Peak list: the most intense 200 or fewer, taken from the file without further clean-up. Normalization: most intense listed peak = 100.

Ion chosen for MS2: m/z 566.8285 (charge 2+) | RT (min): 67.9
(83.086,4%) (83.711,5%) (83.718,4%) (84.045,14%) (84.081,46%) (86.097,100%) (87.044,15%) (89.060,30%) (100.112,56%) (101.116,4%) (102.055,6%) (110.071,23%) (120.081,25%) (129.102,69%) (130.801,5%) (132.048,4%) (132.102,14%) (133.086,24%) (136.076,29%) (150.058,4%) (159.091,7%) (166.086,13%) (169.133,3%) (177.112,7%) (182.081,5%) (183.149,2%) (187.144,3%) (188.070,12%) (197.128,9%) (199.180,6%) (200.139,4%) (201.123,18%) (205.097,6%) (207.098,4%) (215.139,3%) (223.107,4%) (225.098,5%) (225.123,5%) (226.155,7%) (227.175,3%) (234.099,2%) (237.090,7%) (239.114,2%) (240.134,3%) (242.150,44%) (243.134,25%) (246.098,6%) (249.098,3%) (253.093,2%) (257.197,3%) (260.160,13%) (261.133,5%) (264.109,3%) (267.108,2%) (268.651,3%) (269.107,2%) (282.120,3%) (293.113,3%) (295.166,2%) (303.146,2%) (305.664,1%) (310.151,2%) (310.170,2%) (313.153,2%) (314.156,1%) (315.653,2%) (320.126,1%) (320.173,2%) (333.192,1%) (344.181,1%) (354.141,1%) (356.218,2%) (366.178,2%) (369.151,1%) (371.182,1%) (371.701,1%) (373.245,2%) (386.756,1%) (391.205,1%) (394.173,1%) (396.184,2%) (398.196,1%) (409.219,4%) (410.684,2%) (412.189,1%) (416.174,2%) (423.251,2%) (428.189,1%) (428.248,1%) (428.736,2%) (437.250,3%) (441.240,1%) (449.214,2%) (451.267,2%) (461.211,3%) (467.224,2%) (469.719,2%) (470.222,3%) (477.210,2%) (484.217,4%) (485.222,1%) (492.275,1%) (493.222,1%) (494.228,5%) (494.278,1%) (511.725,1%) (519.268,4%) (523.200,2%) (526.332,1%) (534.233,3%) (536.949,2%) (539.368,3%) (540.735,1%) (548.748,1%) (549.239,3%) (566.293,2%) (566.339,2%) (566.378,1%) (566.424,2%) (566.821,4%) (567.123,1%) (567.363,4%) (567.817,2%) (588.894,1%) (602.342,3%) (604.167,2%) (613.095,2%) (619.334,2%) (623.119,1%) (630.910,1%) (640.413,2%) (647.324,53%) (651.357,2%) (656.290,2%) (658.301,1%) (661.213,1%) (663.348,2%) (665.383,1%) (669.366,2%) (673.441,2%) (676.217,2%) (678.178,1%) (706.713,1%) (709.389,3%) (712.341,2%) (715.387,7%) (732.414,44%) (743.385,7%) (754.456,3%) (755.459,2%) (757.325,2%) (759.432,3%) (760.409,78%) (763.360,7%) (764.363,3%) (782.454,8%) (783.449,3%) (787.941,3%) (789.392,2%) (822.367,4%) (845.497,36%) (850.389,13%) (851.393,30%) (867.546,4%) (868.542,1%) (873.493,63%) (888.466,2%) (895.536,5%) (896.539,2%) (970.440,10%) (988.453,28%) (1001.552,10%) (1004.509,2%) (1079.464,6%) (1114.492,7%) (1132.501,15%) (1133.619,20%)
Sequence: YRAQQIIQL
Match confidence: 0.99
Modifications: none | Theoretical neutral mass: 1131.6400 Da | Precursor error: +2.1 ppm | Intensity explained: 40% | Cleavages seen: 7 of 8 | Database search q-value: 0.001 | From protein: Tapasin-related protein (TAPBPL, Q9BX59) | Observed mass: 1131.642 Da | Residues whose order the peaks leave open: Y1-R2
Labelled peaks:
- 84.045: immonium Q-NH3
- 86.097: immonium L/I
- 132.102: y1
- 136.076: immonium Y
- 242.150: y2-H2O
- 243.134: y2-NH3
- 260.160: y2
- 303.146: b2-NH3
- 315.653: b5-NH3++
- 320.173: b2
- 356.218: y3-NH3
- 371.701: b6-H2O++
- 373.245: y3
- 391.205: b3
- 428.248: b7-H2O++
- 428.736: b7-NH3++
- 437.250: b7++
- 492.275: b8-H2O++
- 519.268: b4
- 619.334: a5
- 647.324: b5
- 732.414: a6
- 743.385: b6-NH3
- 760.409: b6
- 845.497: a7
- 873.493: b7
- 1001.552: b8
Apparently also in the isolation window: GSHSMRYFF (2+), giving y1 166.086, b3 282.120, y2 313.153, b4 369.151, b6 656.290, y5 763.360, y6 850.389

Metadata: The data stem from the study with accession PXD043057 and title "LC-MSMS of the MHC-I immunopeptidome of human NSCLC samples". Taxon: Homo sapiens. No digest: the peptides were measured without adding a protease. Analysis was carried out on orbitrap.